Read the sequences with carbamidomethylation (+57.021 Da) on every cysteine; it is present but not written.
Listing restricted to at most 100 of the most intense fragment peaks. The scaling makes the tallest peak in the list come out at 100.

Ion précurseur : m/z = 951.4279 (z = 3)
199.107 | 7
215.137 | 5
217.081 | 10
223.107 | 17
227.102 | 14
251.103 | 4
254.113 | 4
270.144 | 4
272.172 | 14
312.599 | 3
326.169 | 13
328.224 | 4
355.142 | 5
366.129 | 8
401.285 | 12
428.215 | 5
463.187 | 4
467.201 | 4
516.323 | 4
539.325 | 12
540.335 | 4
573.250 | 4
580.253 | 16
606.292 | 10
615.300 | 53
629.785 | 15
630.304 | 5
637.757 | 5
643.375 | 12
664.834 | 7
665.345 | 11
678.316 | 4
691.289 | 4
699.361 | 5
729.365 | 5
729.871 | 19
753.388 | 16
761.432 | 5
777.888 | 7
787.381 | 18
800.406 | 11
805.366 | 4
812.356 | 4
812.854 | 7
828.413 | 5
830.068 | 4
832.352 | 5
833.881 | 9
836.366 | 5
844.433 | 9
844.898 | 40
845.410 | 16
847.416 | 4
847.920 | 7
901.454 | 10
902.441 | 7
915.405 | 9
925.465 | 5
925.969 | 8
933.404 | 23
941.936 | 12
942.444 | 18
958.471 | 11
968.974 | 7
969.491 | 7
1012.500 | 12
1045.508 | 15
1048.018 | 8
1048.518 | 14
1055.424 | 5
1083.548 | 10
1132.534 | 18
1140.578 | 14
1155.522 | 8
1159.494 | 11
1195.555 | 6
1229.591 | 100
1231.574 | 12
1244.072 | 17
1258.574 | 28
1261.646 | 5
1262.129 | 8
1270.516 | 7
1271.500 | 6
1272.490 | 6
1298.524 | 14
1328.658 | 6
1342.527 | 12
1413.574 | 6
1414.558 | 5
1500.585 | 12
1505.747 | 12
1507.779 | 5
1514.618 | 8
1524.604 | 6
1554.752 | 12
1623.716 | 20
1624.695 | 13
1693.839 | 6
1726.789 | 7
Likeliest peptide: SYDPPCPGHWTPEVPSSGTTCPGLPR
ID confidence: high
Alternative assignments: nothing close
Molecular formula: C124H182N34O40S2; Calculated mass: 2851.2694 Da; Mass error: -2.6 ppm; Matched intensity: 38%; Bonds covered: 16 of 25; Observed mass: 2851.262 Da
What each peak is:
y12 1229.591
y12++ 615.300
y11 1132.534
y23++ 1244.072
a2 223.107
y10 1045.508
b11 1298.524
y2 272.172
internal PEV 326.169
y15 1554.752
y5 539.325
y7 800.406
y9 958.471
y8 901.454
y12-H2O++ 606.292
b3 366.129
y15++ 777.888
y13++ 664.834
b14++ 13C 812.854
b13 1524.604
y22++ 1195.555
y13 1328.658
internal PPC 355.142
y16++ 828.413
y6 699.361
y14++ 729.365
b2 251.103
b14++ 812.356
b4 463.187

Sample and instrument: The analysed material came from Cricetulus griseus. Experimental condition: strain: CHO-K1 (monoclonal antibody producing); material: cells; medium: SFM-II; treatment: temperature shift to 31 °C. Digestion: trypsin. Instrument used: Orbitrap Eclipse. Fragmentation used: HCD.